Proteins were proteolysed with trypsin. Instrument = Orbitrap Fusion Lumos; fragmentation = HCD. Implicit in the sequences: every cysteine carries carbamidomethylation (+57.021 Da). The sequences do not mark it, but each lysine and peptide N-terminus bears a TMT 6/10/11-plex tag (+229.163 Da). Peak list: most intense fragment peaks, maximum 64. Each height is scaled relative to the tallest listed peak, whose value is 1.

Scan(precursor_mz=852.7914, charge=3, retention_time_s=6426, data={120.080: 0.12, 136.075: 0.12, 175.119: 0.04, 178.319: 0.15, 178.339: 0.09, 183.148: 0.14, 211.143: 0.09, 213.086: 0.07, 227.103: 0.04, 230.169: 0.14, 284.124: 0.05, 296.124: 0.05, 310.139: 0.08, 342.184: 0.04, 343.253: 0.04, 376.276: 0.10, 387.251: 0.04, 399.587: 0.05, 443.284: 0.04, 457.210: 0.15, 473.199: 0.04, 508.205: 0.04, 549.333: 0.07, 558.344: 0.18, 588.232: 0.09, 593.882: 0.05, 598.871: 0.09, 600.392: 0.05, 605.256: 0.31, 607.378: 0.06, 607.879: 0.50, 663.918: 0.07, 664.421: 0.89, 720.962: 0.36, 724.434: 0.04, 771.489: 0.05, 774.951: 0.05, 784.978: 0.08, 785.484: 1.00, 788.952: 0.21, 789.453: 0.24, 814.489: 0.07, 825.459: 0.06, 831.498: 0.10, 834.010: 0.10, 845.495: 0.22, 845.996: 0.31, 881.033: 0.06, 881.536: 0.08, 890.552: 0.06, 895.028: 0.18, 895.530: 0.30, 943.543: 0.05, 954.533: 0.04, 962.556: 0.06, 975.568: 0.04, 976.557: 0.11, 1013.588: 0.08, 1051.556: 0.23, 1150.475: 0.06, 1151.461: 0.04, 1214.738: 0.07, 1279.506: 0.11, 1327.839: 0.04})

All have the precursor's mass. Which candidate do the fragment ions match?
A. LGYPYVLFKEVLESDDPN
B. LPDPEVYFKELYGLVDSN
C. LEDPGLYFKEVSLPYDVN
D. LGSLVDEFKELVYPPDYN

D, that is, LGSLVDEFKELVYPPDYN.

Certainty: very high
Matched peaks:
120.080 → immonium F
136.075 → immonium Y
230.169 → whole tag
296.124 → y(2)
343.253 → b(1)
508.205 → y(4)
588.232 → y(5)-NH3
600.392 → b(4)
605.256 → y(5)
724.434 → b(9)^2
788.952 → b(10)^2
789.453 → b(10)^2 iso1
814.489 → b(6)
845.495 → b(11)^2
845.996 → b(11)^2 iso1
895.028 → b(12)^2
895.530 → b(12)^2 iso1
976.557 → b(13)^2